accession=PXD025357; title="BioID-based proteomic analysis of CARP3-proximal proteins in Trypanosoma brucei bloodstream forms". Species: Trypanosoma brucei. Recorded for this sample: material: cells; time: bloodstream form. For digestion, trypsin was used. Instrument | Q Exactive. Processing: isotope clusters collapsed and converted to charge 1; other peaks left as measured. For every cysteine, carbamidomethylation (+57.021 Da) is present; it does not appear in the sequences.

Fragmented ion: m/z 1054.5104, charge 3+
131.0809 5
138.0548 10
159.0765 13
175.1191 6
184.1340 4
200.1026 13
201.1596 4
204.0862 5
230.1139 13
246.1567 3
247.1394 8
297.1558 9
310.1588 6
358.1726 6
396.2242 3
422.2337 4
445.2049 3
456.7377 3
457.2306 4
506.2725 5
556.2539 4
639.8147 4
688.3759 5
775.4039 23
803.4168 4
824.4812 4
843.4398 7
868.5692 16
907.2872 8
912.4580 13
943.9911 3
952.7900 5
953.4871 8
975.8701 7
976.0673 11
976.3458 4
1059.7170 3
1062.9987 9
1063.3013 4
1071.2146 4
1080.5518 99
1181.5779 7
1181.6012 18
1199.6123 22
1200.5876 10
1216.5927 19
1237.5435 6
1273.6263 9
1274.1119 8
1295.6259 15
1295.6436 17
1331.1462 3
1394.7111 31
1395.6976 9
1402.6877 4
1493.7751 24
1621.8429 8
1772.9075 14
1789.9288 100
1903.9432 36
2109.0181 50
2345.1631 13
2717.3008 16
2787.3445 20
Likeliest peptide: SAAQSGNNSSK(bio)NPAQVVNTPAHSSQLNAR
Est. probability: 90%
Modifications: biotinylation on K11; Theoretical neutral mass: 3160.5068 Da; Error: +0.8 ppm; Bonds covered: 20 of 28; Source protein: Serine/threonine-protein kinase, putative (Tb03.48O8.470, Q582V7); Position in protein: 358-386; Taxon: Trypanosoma brucei
Annotation:
y_1	175.1191
y_2	246.1567
y_6	688.3759
y_7	775.4039
y_8	912.4580
y_8^2	456.7377
y_10	1080.5518
y_11	1181.6012
y_12	1295.6436
y_13	1394.7111
y_14	1493.7751
y_15	1621.8429
y_17	1789.9288
y_18	1903.9432
y_20	2345.1631
y_21^2	1216.5927
y_22^2	1273.6263
y_24	2717.3008
y_25^2	1402.6877
b_2	159.0765
b_3	230.1139
b_4	358.1726
b_5	445.2049
y_12-NH3^2	639.8147
y_17-NH3	1772.9075
y_18-NH3^2	943.9911
y_25-NH3	2787.3445
a_2	131.0809
int. AQ	200.1026
int. PAQ	297.1558
int. PAQV	396.2242
int. SK(bio)N	556.2539